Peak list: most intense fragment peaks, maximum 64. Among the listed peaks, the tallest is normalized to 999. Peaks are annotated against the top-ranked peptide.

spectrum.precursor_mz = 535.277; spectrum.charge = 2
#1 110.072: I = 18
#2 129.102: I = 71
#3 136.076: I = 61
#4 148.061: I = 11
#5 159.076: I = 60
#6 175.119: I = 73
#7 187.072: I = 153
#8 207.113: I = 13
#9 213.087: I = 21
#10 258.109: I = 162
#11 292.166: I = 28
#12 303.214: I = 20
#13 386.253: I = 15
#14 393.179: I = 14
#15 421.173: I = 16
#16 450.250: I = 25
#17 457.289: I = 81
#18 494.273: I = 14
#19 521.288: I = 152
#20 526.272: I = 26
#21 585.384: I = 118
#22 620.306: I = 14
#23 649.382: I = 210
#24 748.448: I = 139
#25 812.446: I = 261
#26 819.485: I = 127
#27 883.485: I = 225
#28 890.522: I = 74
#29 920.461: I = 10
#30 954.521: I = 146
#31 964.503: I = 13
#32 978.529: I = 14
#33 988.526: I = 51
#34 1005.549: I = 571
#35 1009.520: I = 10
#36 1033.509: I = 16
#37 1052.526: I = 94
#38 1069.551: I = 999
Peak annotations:
136.076 → immonium Y
159.076 → a2
175.119 → y1
187.072 → b2
258.109 → b3
303.214 → y2
386.253 → y3-CH4SO
393.179 → a4
421.173 → b4
450.250 → y3
457.289 → y4-CH4SO
521.288 → y4
526.272 → precursor-H2O++
585.384 → y5-CH4SO
620.306 → b6
649.382 → y5
748.448 → y6-CH4SO
812.446 → y6
819.485 → y7-CH4SO
883.485 → y7
890.522 → y8-CH4SO
954.521 → y8
1069.551 → precursor
ID: DAAYKAM[+15.9949]KR - 99%
Mods: oxidation on M7 | Share of listed intensity explained: 77% | Bond coverage: 8 of 8 | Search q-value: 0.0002 | Species: Homo sapiens | Neutral mass: 1068.539 Da | Order not fixed by the main ion series: none

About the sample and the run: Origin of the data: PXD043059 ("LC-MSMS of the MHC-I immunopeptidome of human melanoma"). The specimen is from Homo sapiens. Sample conditions: extract: MHC class I immunoprecipitated peptides. The peptides under study were measured in the absence of a protease digestion step. The measurements were made on orbitrap.